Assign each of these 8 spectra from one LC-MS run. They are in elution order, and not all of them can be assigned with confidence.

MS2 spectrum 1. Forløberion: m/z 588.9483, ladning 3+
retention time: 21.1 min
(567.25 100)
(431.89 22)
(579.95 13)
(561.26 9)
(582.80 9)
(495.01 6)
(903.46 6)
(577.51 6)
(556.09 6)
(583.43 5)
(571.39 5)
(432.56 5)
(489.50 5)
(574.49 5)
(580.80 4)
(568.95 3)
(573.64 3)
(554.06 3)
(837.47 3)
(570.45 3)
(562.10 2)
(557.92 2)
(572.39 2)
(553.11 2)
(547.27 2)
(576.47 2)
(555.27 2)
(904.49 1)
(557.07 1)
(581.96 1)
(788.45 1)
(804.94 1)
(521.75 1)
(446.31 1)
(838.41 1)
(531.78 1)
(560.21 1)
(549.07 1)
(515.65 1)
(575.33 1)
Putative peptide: HSM(ox)REEDFIRPSSR as its M+2 isotope
Match probability: 50%
Also possible: none in contention
What each peak is:
y7²⁺ 431.89
y8²⁺ 489.50
y9²⁺ 554.06

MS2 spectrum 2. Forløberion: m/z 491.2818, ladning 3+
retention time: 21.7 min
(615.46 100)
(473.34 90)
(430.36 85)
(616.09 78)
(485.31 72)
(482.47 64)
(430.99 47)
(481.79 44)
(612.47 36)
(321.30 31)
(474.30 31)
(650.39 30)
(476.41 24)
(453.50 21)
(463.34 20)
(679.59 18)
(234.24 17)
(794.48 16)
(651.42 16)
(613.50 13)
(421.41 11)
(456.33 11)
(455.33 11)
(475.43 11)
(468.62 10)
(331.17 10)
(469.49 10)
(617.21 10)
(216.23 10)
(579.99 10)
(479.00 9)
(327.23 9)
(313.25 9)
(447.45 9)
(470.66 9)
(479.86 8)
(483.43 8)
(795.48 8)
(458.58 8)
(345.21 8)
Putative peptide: IKALADEREAVQK as its M+1 isotope
Match probability: 30%
Also possible: none in contention
What each peak is:
b3 313.25
y7²⁺ 430.36
y12³⁺ 453.50
precursor-H2O³⁺ 485.31
y10²⁺ 579.99
b6 612.47
b6 M+1 613.50
y11²⁺ 615.46
y12²⁺ 679.59

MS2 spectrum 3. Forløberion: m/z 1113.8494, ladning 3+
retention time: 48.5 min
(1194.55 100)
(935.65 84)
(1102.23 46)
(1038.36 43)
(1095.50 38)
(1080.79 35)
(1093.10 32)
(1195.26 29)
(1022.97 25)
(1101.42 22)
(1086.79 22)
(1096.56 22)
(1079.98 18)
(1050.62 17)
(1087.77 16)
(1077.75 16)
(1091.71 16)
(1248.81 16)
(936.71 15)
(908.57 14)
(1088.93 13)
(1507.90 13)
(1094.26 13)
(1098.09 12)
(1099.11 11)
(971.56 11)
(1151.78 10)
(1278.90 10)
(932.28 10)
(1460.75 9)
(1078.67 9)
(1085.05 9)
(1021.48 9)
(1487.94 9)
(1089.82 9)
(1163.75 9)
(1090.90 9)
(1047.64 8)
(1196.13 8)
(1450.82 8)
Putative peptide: QPSDEHKTDLNPDNLQGGDDLDPNYVLSSR
Match probability: 90%
Also possible: none in contention
Formula: C139H215N41O55
Mass error: -0.7 ppm
Share of listed intensity explained: 32%
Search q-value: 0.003
Taxon: Mus musculus
Peptide ends: one end was not made by the enzyme
What each peak is:
y17²⁺ 932.28
y8 935.65
y8 M+1 936.71
y19²⁺ or b9 1038.36
y9 1050.62
y20²⁺ 1095.50
y21²⁺ or b10 1151.78
y10 1163.75
y11 1278.90
y13 1450.82
b13-NH3 1460.75
y14 1507.90

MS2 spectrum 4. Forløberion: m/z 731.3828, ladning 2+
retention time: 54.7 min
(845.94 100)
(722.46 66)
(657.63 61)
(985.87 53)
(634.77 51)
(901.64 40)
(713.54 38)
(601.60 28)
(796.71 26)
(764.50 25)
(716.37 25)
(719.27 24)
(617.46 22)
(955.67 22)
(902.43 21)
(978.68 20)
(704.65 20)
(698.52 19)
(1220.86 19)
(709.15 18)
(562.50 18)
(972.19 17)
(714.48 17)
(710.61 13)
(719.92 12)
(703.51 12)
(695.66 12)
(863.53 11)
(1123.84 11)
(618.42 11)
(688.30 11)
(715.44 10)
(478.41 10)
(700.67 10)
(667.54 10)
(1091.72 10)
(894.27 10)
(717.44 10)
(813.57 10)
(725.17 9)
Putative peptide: LQEIDVFN(deam)NQLK
Match probability: 35%
Also possible: LQEIDVFNN(deam)QLK, 35%; LQEIDVFNNQ(deam)LK, 15%
The fragments leave the site open.
Taxon: Mus musculus
What each peak is (first sequence):
y5 617.46
y5 M+1 618.42
b6 698.52
precursor-H2O²⁺ 722.46
y6 764.50
y7 863.53
y8 978.68
y9 1091.72
y10 1220.86

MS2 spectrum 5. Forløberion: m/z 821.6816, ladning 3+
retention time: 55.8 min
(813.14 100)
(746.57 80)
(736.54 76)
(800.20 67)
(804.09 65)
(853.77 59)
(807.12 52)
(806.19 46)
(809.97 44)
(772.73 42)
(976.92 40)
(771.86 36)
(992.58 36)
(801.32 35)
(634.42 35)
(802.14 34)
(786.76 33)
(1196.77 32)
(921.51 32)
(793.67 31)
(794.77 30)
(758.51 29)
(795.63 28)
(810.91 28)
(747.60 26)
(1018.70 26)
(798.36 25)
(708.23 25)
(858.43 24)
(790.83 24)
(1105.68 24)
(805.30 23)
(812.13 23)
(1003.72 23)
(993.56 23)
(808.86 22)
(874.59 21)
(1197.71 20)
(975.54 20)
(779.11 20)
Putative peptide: FYFNGEYAGFDEM(ox)QPTAESGGK as its M+2 isotope
Match probability: 85%
Also possible: none in contention
Formula: C110H149N25O38S
Share of listed intensity explained: 25%
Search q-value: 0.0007
Taxon: Mus musculus
What each peak is:
y8 746.57
y8 M+1 747.60
b6 758.51
b14²⁺ 858.43
y9 874.59
b7 921.51
b8-NH3 975.54
b8 992.58
b8 M+1 993.56
y10-H2O 1003.72
b10 1196.77
b10 M+1 1197.71

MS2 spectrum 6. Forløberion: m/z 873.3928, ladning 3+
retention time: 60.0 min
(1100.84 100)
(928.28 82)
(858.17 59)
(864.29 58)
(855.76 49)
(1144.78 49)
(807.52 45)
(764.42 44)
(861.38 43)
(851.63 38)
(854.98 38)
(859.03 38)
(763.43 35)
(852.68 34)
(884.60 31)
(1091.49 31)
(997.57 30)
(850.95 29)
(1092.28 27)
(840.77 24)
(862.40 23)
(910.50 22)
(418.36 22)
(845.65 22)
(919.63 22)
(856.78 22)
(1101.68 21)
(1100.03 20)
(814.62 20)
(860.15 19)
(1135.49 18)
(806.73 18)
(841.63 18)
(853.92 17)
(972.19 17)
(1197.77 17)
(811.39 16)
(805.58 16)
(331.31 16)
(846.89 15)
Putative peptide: DLWPMVSPEDTQSLSFSEESPSK with a sodium ion in place of a proton (+21.982 Da); the site is not settled
Match probability: 40%
Also possible: none in contention
What each peak is:
y3 331.31
y4 418.36
y7 763.43
b6 764.42
b14²⁺ 811.39
b15²⁺ 854.98
y16²⁺ 884.60
y8 910.50
b16-H2O²⁺ or y17-NH3²⁺ 919.63
y17²⁺ 928.28
b17²⁺ 972.19
y9 997.57
y20²⁺ 1091.49
b19²⁺ 1100.84
b20-H2O²⁺ 1135.49
b20²⁺ 1144.78
y11 1197.77

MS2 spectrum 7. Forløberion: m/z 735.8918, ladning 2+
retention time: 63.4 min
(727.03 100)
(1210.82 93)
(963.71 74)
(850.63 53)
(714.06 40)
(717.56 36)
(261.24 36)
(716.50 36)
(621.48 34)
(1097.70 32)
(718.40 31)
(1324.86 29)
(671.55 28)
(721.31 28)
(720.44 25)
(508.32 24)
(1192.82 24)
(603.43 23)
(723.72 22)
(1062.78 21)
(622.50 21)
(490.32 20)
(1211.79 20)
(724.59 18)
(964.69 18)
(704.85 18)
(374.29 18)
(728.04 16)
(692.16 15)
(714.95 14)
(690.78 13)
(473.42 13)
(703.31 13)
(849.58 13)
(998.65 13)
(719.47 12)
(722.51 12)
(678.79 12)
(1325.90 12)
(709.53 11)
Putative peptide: SGTYVLIDM(ox)VLNK as its M+2 isotope
Match probability: 99%
Also possible: none in contention
Formula: C65H109N15O21S
Share of listed intensity explained: 23%
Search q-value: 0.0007
Taxon: Mus musculus
What each peak is:
y2 261.24
y3 374.29
y4 473.42
b5-H2O 490.32
b5 508.32
b6-H2O or y5-NH3 603.43
b6 621.48
b7-H2O 716.50
b8 849.58
y11 1324.86
y11 M+1 1325.90

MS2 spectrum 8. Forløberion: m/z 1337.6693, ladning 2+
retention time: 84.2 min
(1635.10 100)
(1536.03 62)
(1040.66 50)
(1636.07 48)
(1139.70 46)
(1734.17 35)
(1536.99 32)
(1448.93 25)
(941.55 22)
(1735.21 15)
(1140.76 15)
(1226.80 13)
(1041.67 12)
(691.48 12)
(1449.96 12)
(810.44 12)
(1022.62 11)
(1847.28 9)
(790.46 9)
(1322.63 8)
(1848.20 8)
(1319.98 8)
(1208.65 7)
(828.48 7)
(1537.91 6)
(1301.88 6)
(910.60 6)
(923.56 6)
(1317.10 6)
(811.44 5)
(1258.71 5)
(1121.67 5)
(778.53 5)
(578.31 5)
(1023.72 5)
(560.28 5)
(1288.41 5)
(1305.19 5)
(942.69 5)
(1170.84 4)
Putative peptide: YSPDC[+47.9847]TIIVVSNPVDILTYVTWK
Match probability: 35%
Also possible: none in contention
What each peak is:
b7-H2O 810.44
b7 828.48
y7 910.60
b8-H2O 923.56
b8 941.55
b8 M+1 942.69
b9-H2O 1022.62
b9 1040.66
b9 M+1 1041.67
b10-H2O 1121.67
b10 1139.70
b10 M+1 1140.76
b11-H2O 1208.65
b11 1226.80
y12 1448.93
y12 M+1 1449.96
y13 1536.03
y14 1635.10
y14 M+1 1636.07
y15 1734.17
y15 M+1 1735.21
y16 1847.28
y16 M+1 1848.20

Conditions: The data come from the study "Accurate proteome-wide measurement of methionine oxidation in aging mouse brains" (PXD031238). Sample organism: Mus musculus. The study presents a stable-isotope (16O/18O hydrogen peroxide) blocking method, MobB, to quantify low in vivo methionine oxidation proteome-wide. It was applied to brain cortices of young (6 months) and old (20 months) male mice, three animals per age, with isotope titration points and technical replicates. Proteins were subjected to digestion with trypsin. Note that the data were acquired on Orbitrap Fusion Lumos with CID fragmentation. MS2 resolution: low (0.5 m/z tolerance).